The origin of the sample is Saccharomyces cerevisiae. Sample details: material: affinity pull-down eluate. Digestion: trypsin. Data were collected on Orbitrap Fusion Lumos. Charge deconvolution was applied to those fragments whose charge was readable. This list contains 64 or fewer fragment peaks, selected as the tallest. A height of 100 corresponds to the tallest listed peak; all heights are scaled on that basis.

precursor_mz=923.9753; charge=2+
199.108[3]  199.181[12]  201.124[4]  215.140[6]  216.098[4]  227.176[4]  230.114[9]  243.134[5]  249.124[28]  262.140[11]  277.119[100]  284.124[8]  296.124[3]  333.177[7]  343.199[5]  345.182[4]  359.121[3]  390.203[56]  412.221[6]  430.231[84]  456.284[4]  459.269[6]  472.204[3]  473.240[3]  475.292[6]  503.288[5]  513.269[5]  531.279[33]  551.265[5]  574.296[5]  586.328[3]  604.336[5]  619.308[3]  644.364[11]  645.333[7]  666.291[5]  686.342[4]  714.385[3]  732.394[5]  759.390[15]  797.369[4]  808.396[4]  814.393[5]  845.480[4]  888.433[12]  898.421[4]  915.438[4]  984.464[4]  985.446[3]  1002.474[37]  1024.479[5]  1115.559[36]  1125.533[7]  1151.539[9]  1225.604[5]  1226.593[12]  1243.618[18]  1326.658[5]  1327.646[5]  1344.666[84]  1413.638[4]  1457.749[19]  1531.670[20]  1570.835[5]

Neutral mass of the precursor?
M = (m/z − 1.00728) × 2 = 1845.936 Da.

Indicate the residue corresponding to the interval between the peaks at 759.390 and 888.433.
A gap of 129.043 fits glutamate (E), residue mass 129.043.

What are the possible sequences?
* FELITQLNEDITPADK, 0.99

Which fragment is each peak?
262.140 is y2+, 333.177 is y3+, 430.231 is y4+, 531.279 is y5+, 644.364 is y6+, 759.390 is y7+, 888.433 is y8+, 1002.474 is y9+, 1115.559 is y10+, 1243.618 is y11+, 1344.666 is y12+, 1457.749 is y13+, 1570.835 is y14+, 277.119 is b2+, 390.203 is b3+, 503.288 is b4+, 604.336 is b5+, 732.394 is b6+, 845.480 is b7+, 412.221 is y4-H2O+, 513.269 is y5-H2O+, 984.464 is y9-H2O+, 985.446 is y9-NH3+, 1225.604 is y11-H2O+, 1226.593 is y11-NH3+, 1326.658 is y12-H2O+, 1327.646 is y12-NH3+, 586.328 is b5-H2O+, 714.385 is b6-H2O+, 249.124 is a2+, 475.292 is a4+, 199.108 is int(TP), 199.181 is int(LI-CO), 215.140 is int(IT), 227.176 is int(LI), 230.114 is int(TQ), 243.134 is int(EL), 284.124 is int(PAD), 343.199 is int(ITQ), 359.121 is int(NED), 456.284 is int(LITQ), 472.204 is int(LNED)